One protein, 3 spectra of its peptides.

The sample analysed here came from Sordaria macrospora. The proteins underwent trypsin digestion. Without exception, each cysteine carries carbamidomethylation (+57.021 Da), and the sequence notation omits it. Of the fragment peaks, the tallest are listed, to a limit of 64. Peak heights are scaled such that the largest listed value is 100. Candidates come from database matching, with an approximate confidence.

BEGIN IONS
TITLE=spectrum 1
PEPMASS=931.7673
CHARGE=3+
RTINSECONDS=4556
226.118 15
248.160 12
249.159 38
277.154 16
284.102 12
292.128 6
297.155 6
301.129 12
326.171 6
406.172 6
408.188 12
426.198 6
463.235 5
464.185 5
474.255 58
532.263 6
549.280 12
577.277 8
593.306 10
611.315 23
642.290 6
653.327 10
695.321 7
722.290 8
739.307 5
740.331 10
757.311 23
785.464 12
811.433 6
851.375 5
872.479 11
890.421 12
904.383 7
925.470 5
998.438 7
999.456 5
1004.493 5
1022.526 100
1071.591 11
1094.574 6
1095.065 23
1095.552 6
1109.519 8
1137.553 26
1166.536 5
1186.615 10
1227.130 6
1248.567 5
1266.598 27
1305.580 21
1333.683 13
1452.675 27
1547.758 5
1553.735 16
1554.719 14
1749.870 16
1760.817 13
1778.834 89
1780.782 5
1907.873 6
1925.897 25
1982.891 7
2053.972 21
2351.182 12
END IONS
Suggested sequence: YLWNYGAFPQTWEDPNSIHPETK (0.99)
Peaks accounted for:
  248.160 y2
  474.255 y4
  611.315 y5
  811.433 y7
  925.470 y8
  1022.526 y9
  1137.553 y10
  1266.598 y11
  1452.675 y12
  1553.735 y13
  1778.834 y15
  1925.897 y16
  2053.972 y18
  277.154 b2
  463.235 b3
  577.277 b4
  593.306 y5-H2O
  297.155 y5-H2O 2+
  1760.817 y15-H2O
  851.375 b7-NH3
  998.438 b8-NH3
  249.159 a2
  549.280 a4
  226.118 int PQ
  292.128 int YGA
  301.129 int WN
  406.172 int NYGA
  642.290 int PQTWE
  757.311 int PQTWED

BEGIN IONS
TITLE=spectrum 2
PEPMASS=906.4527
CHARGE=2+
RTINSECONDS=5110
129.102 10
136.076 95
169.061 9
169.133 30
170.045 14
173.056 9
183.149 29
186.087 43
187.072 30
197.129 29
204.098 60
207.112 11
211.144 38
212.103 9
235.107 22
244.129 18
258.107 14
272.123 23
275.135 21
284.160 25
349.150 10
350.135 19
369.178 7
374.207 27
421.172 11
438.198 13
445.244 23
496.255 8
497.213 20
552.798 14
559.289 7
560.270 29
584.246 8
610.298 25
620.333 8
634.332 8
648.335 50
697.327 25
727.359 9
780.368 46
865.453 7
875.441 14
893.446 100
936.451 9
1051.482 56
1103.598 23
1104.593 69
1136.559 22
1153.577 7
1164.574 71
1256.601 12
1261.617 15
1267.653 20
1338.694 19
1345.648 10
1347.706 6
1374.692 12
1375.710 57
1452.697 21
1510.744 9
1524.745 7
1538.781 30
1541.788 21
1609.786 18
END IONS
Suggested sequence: DGVPVSPFHDIPLYANA (0.99)
Peaks accounted for:
  204.098 y2
  275.135 y3
  438.198 y4
  648.335 y6
  173.056 b2
  272.123 b3
  369.178 b4
  936.451 b9
  1051.482 b10
  1164.574 b11
  1261.617 b12
  1374.692 b13
  186.087 y2-H2O
  187.072 y2-NH3
  258.107 y3-NH3
  421.172 y4-NH3
  244.129 a3
  284.160 int PVS
  349.150 int YAN
  374.207 int PLY
  445.244 int PLYA
  497.213 int PFHD
  559.289 int PLYAN
  610.298 int PFHDI
  136.076 imm Y

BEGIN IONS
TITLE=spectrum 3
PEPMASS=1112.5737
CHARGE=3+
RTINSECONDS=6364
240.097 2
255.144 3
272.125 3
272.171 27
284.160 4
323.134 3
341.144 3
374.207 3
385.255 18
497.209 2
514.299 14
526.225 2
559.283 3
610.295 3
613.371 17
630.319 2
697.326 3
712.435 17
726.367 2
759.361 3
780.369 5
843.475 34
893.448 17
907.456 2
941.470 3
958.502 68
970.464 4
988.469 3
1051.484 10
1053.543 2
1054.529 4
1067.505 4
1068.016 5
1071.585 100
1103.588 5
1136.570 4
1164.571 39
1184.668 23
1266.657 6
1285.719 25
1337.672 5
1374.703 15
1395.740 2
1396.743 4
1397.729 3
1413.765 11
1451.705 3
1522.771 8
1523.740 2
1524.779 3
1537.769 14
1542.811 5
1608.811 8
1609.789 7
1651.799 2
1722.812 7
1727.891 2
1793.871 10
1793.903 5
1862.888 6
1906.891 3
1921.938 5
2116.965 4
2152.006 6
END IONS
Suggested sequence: DGVPVSPFHDIPLYANAEQTILN(+0.98)MVVEIPR (0.99)
Peaks accounted for:
  272.171 y2
  385.255 y3
  514.299 y4
  613.371 y5
  712.435 y6
  843.475 y7
  958.502 y8
  1071.585 y9
  1184.668 y10
  1285.719 y11
  1413.765 y12
  1542.811 y13
  1727.891 y15
  272.125 b3
  1051.484 b10
  1164.571 b11
  1374.703 b13
  1537.769 b14
  1608.811 b15
  1793.871 b17
  255.144 y2-NH3
  941.470 y8-NH3
  1396.743 y12-NH3
  1067.505 b20-H2O 2+
  1068.016 b20-NH3 2+
  1136.570 a11
  284.160 int PVS
  374.207 int PLY
  559.283 int PLYAN
  610.295 int PFHDI

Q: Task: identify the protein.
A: Inorganic pyrophosphatase (SMACR_00229, A0A8S9A903).

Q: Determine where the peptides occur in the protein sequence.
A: DGVPVSPFHDIPLYANA (114-130), DGVPVSPFHDIPLYANAEQTILNMVVEIPR (114-143), YLWNYGAFPQTWEDPNSIHPETK (181-203).

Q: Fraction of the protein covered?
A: 53 of 379 residues; coverage 14%.